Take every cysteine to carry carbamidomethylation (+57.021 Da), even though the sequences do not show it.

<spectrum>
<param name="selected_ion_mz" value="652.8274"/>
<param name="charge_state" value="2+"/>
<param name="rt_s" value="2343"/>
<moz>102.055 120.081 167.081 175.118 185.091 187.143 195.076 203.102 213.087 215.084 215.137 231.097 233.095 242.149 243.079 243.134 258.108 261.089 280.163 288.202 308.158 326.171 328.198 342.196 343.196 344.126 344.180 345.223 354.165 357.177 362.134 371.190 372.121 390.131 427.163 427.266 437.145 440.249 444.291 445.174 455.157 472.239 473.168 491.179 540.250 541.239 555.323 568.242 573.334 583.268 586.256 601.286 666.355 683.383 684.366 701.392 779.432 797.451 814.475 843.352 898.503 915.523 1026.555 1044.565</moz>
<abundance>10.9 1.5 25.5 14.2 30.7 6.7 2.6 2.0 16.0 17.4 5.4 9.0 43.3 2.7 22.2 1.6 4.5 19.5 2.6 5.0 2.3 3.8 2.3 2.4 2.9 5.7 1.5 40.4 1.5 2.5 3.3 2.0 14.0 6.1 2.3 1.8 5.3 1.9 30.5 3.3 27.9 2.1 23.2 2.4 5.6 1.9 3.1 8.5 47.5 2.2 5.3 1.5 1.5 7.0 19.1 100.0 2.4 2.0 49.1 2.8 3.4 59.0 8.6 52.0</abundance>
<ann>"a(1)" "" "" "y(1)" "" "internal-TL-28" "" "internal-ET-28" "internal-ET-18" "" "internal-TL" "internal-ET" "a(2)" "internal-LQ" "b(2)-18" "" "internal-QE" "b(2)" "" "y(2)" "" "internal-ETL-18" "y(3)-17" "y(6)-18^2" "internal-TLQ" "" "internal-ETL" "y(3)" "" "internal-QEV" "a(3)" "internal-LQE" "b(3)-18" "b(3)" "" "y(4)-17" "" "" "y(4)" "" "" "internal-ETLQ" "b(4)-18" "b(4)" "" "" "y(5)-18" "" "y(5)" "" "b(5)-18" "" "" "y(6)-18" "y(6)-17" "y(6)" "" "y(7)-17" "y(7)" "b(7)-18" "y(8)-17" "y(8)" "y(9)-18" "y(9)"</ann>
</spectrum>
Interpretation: EMETLQEVGLR
Probability: 99%
Runners-up: none in contention
Molecular formula: C54H93N15O20S | Cleavages seen: 9 of 10 | Order not fixed by the main ion series: E1-M2

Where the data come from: Conditions of this sample: run type: standard. Fragmentation was done with HCD. Source: synthetic peptides.